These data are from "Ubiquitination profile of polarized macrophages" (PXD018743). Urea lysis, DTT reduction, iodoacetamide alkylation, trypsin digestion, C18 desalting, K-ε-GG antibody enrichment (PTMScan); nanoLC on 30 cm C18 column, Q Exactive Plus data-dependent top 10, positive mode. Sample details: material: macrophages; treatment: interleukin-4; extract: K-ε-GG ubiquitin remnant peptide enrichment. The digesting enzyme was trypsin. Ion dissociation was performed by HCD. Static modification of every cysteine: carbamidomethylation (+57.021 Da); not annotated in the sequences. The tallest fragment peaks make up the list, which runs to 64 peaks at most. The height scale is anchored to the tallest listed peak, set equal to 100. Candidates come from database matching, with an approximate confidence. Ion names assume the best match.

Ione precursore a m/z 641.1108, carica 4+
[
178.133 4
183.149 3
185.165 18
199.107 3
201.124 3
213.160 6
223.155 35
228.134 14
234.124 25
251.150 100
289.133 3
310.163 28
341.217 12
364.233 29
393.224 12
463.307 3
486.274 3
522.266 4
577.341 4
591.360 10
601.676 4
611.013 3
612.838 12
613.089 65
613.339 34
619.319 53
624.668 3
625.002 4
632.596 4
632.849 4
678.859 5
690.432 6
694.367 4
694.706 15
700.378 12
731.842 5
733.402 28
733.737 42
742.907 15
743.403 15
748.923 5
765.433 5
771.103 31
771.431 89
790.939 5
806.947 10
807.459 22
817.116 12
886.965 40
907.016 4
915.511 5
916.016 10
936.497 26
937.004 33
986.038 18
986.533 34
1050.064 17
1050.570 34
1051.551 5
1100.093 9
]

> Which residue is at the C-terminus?
Arginine, R.

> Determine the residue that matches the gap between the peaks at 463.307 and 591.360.
The gap equals 128.053 and corresponds to glutamine (Q), which has a residue mass of 128.059.

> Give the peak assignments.
393.224  y(3) +AFR
522.266  y(4) +E
619.319  y(5) +P
310.163  y(5)^2
678.859  y(11)^2
742.907  y(12)^2 +K
806.947  y(13)^2 +K
886.965  y(14)^2 +C
936.497  y(15)^2 +V
624.668  y(15)^3
986.038  y(16)^2 +V
1050.064  y(17)^2 +Q
700.378  y(17)^3
733.402  y(18)^3 +V
771.103  y(19)^3 +I
612.838  y(20)^4 +H
251.150  b(2) +LH
364.233  b(3) +I
463.307  b(4) +V
591.360  b(5) +Q
690.432  b(6) +V
915.511  b(15)^2
223.155  a(2)
185.165  int. IV-28
213.160  int. IV
228.134  int. VQ
289.133  int. CK
341.217  int. IVQ
625.002  y(15)^3 M+1
733.737  y(18)^3 M+1
743.403  y(12)^2 M+1
916.016  b(15)^2 M+1
937.004  y(15)^2 M+1
986.533  y(16)^2 M+1
1050.570  y(17)^2 M+1

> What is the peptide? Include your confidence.
LHIVQVVCKKYRGFTIPEAFR - near certain, 99%